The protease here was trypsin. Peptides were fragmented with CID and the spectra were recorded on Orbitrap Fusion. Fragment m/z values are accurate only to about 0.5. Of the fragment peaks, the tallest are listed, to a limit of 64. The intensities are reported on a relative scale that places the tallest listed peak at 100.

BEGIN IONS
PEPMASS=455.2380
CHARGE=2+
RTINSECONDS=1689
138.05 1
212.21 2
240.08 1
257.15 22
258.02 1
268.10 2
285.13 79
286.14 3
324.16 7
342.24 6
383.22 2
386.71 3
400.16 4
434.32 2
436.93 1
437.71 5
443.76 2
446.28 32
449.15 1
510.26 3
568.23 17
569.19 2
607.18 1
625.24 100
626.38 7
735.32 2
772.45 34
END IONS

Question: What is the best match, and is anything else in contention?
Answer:
1. HFGPAPGAR, probability 0.99

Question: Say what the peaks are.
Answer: 257.15 (a2), 285.13 (b2), 324.16 (b3-H2O), 342.24 (b3), 386.71 (y8^2), 400.16 (y4), 446.28 (prec-H2O^2), 510.26 (b5), 568.23 (y6), 569.19 (y6 13C), 625.24 (y7), 626.38 (y7 13C), 735.32 (b8), 772.45 (y8)

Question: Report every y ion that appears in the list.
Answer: y4, y6, y7 and y8.

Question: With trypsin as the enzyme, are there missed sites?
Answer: Missed sites: 0.

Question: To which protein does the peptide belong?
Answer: 60S ribosomal protein L18-2 (PAPYR_6502, A0ABQ8UIS3), residues 227 to 235.

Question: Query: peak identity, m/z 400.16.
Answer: The annotation at m/z 400.16 is y4, which stands for the last 4 residues (PGAR), charge 1+.